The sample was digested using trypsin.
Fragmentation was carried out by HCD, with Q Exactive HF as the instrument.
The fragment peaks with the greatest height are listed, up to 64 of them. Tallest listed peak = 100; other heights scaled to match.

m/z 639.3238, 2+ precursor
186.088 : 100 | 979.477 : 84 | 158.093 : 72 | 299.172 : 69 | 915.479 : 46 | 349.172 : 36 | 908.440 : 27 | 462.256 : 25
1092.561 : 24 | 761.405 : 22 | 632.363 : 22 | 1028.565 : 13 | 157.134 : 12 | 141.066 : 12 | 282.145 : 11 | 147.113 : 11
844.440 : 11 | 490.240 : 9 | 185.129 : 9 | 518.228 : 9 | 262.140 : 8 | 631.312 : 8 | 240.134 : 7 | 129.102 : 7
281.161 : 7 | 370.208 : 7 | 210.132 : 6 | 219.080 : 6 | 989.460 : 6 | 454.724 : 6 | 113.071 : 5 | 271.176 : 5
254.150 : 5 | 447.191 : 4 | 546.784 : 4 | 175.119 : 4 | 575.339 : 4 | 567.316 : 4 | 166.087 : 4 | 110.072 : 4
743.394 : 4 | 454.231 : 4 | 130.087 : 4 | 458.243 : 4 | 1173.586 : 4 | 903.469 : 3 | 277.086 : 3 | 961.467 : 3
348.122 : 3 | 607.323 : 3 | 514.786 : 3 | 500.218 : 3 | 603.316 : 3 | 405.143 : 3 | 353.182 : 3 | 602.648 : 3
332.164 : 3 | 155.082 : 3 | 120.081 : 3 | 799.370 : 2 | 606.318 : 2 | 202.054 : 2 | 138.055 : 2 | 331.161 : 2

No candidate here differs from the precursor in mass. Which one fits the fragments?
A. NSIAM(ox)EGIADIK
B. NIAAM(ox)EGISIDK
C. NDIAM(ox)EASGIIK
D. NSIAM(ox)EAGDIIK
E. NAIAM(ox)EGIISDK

Candidate E, NAIAM(ox)EGIISDK. A count of matched b and y ions gives 1 for A, 12 for B, 1 for C, 1 for D and 16 for E.

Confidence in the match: 0.99
Marked peaks: 129.102 [y(1)-H2O]; 130.087 [y(1)-NH3]; 147.113 [y(1)]; 157.134 [AI-CO internal]; 158.093 [a(2)]; 185.129 [AI internal]; 186.088 [b(2)]; 219.080 [AM(ox) internal]; 262.140 [y(2)]; 271.176 [a(3)]; 277.086 [M(ox)E internal]; 281.161 [b(3)-H2O]; 282.145 [b(3)-NH3]; 299.172 [b(3)]; 331.161 [y(3)-H2O]; 332.164 [IAM(ox) internal]; 348.122 [AM(ox)E internal]; 349.172 [y(3)]; 353.182 [b(4)-NH3]; 370.208 [b(4)]; 405.143 [AM(ox)EG internal]; 447.191 [M(ox)EGI internal]; 454.724 [y(8)++]; 458.243 [y(9)-CH4SO++]; 462.256 [y(4)]; 490.240 [y(9)++]; 500.218 [b(5)-NH3]; 514.786 [y(10)-CH4SO++]; 546.784 [y(10)++]; 575.339 [y(5)]; 607.323 [prec-CH4SO++]; 632.363 [y(6)]; 743.394 [y(7)-H2O]; 761.405 [y(7)]; 799.370 [b(8)-NH3]; 844.440 [y(8)-CH4SO]; 908.440 [y(8)]; 915.479 [y(9)-CH4SO]; 961.467 [y(9)-H2O]; 979.477 [y(9)]; 1028.565 [y(10)-CH4SO]; 1092.561 [y(10)]